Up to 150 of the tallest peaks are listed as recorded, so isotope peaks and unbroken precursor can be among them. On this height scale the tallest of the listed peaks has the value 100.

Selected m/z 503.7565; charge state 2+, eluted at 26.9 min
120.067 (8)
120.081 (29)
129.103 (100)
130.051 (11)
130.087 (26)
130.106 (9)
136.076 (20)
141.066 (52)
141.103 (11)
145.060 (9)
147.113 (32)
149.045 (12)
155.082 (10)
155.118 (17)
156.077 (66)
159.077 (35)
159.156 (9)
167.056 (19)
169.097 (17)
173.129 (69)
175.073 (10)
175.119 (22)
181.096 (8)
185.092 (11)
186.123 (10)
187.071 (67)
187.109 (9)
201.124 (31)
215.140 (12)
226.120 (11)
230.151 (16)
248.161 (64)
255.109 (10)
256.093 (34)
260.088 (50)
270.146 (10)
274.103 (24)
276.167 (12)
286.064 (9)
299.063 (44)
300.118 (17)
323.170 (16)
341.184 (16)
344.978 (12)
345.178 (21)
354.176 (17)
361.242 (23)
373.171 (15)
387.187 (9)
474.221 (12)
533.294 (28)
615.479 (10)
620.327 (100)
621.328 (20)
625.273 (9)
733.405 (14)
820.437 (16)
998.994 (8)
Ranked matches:
1) ADSISGDITK (firm)
Modified residues: none; Chemical formula: C41H71N11O18; Calculated mass: 1005.4979 Da; Matched intensity: 51%; Backbone bonds with an ion: 7 of 9; Cleavage: one end was not made by the enzyme; Order taken from the database: A1-D2, G6-D7
Annotation:
129.103: y(1)-H2O
130.087: y(1)-NH3
130.106: y(1)-H2O M+1
147.113: y(1)
159.077: a(2)
187.071: b(2)
230.151: y(2)-H2O
248.161: y(2)
256.093: b(3)-H2O
260.088: int SGD
274.103: b(3)
345.178: int SISG
361.242: y(3)
373.171: int ISGD
387.187: b(4)
474.221: b(5)
533.294: y(5)
620.327: y(6)
621.328: y(6) M+1
733.405: y(7)
820.437: y(8)

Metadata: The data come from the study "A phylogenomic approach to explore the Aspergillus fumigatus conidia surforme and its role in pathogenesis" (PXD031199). Conditions of this sample: material: conidial surface peptides (trypsin shaving); medium: potato dextrose agar. The proteins were cleaved with trypsin. Instrument | Q Exactive HF.